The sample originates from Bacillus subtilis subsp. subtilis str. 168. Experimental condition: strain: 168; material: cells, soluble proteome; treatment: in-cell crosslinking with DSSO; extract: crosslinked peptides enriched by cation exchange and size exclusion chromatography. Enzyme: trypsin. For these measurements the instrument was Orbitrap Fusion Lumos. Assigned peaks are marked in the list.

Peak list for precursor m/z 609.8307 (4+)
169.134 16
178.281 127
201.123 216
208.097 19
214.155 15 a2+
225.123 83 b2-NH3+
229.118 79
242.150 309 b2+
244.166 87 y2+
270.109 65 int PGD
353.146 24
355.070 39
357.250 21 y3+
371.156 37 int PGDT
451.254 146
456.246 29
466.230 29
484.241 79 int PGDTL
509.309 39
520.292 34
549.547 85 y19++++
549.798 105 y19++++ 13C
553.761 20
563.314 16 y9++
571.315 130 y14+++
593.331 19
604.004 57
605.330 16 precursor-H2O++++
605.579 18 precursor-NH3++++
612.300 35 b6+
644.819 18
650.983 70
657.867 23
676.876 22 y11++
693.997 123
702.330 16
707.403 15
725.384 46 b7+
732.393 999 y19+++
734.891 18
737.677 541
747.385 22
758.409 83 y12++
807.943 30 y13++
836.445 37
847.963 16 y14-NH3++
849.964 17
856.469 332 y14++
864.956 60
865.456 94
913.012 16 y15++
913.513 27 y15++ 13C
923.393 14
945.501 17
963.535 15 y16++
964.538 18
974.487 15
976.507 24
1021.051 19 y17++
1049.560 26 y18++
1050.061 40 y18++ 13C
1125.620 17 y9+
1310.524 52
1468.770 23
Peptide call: LQPGDTLPVYVQHNQNFKLPK (confident)
PTMs: none
Formula: C112H174N30O31
Precursor mass error: -1.0 ppm
Protein match: Sulfite reductase [NADPH] flavoprotein alpha-component (cysJ, O32214)
Position in protein: 435-455
Protein's organism: Bacillus subtilis
Precursor neutral mass: 2435.294 Da
Order not shown by the fragments: L1-Q2, V11-Q12, H13-K18, P20-K21